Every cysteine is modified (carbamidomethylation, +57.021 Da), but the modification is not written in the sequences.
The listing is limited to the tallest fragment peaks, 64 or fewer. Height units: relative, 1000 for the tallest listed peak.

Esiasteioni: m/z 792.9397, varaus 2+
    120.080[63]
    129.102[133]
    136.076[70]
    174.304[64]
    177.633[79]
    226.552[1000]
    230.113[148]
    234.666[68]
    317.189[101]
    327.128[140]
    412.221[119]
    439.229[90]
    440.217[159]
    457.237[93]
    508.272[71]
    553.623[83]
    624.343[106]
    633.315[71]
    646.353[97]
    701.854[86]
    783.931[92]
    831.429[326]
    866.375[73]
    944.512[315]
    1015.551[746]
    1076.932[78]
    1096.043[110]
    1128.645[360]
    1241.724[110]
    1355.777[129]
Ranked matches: {"QTNLLALNASIEAAR": "almost certain"}
Molecular formula: C67H117N21O23 | Monoisotopic mass: 1583.8631 Da | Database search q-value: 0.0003 | Organism: Fervidobacterium changbaicum | Measured neutral mass: 1583.865 Da
Fragment ions: 317.189 [y3] | 646.353 [y6] | 831.429 [y8] | 944.512 [y9] | 1015.551 [y10] | 508.272 [y10++] | 1128.645 [y11] | 1241.724 [y12] | 1355.777 [y13] | 230.113 [b2] | 457.237 [b4] | 327.128 [b3-NH3] | 439.229 [b4-H2O] | 440.217 [b4-NH3] | 624.343 [b6-NH3] | 783.931 [parent-H2O++]

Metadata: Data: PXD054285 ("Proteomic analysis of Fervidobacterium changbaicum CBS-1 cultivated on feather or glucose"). Sample source (organism): Fervidobacterium changbaicum. Digested with trypsin. The spectra were recorded on Orbitrap Exploris 480.